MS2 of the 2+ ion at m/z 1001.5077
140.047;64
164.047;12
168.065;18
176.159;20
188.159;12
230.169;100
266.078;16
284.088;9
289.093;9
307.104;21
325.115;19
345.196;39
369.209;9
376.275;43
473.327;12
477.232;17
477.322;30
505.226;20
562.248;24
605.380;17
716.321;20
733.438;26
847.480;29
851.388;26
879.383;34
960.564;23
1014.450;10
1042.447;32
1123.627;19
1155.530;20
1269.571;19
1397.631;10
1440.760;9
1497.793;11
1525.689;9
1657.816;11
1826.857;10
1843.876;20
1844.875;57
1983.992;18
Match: (+229.16)-DC(+57.02)GPGYYLNGAQTK(+229.16)
Chance of being right: 0.99
Other contenders: -
PTMs: a TMT 6/10/11-plex tag on the N-terminus, carbamidomethylation on C2 and a TMT 6/10/11-plex tag on K14; Molecular formula: C82[13C]8H138N20[15N]2O27S; Precursor error: -1.2 ppm; Matched intensity: 65%; Cleavages seen: 11 of 13; Residues whose order the peaks leave open: P4-G5, G10-A11
Assignments: 230.169 (tag ion) | 376.275 (y1) | 345.196 (b1) | 879.383 (b6) | 1042.447 (b7) | 477.322 (y2) | 847.480 (y6) | 733.438 (y5) | 851.388 (a6) | 562.248 (b3) | 960.564 (y7) | 1155.530 (b8) | 716.321 (b5) | 505.226 (b2) | 1123.627 (y8) | 1269.571 (b9) | 477.232 (a2) | 605.380 (y3) | 1497.793 (y12) | 1657.816 (y13) | 1397.631 (b11) | 1014.450 (a7) | 1525.689 (b12) | 1440.760 (y11)

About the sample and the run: Sample organism: Nematostella vectensis. The proteins underwent trypsin digestion. Measured on Q Exactive.